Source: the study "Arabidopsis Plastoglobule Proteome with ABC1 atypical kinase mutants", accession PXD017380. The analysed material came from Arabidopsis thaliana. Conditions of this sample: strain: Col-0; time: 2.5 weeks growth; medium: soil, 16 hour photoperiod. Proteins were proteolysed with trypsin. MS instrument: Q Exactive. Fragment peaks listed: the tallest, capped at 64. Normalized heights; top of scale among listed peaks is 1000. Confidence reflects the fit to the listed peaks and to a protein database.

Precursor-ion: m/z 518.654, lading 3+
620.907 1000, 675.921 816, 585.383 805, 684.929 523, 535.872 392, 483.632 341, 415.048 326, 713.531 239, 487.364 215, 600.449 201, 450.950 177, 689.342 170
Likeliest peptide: ANQAVNDKLLVLKK, probability 0.90
Mods: none | Calculated monoisotopic mass: 1552.9301 Da | Explained intensity: 73% | Neutral mass: 1552.940 Da | Order not fixed by the main ion series: A1-N2, V5-K8, V11-K14
Fragment matches: {"487.364": "y4", "585.383": "y10++", "600.449": "y5", "620.907": "y11++", "675.921": "y12-H2O++", "684.929": "y12++", "713.531": "y6"}